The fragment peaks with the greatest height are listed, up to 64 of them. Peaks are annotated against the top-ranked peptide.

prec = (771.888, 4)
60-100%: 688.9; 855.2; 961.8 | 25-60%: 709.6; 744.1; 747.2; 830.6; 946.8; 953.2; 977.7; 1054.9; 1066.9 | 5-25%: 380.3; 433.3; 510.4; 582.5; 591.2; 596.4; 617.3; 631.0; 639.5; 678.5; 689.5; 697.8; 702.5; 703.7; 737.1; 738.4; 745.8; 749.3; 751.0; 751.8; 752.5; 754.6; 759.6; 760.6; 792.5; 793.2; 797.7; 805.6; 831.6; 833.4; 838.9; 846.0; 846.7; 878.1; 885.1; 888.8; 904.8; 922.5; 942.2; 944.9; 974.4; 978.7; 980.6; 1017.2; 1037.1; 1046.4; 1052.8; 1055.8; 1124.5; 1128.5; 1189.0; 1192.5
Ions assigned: y4 433.3, b9²⁺ 582.5, y10²⁺ 591.2, y5 596.4, b10²⁺ 639.5, b11²⁺ 688.9, b5 702.5, y6 709.6, b6 759.6, y13²⁺ 805.6, b7 830.6, b7 iso1 831.6, y14²⁺ 855.2, b14²⁺ 888.8, y15²⁺ 904.8, b23³⁺ 946.8, b15²⁺ 953.2, y16²⁺ 961.8, b8 977.7, b8 iso1 978.7, b16²⁺ 1017.2, y9 1052.8, y17²⁺ 1054.9, b17²⁺ 1066.9, b18²⁺ 1124.5, y18²⁺ 1128.5, b19²⁺ 1189.0, y20²⁺ 1192.5
Assignment: [Carbamidomethyl]-RPDYIGAFWNVVNWEKVDELYNATK [0.55]; alternatively RPD[Carbamidomethyl]YIGAFWNVVNWEKVDELYNATK [0.05]

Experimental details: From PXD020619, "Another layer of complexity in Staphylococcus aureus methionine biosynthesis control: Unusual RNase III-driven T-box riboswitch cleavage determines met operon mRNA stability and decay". The biological material was derived from Staphylococcus aureus subsp. aureus str. Newman. The protease here was trypsin. MS/MS fragmentation: CID. Fragment masses are of low resolution, good to about 0.5 m/z.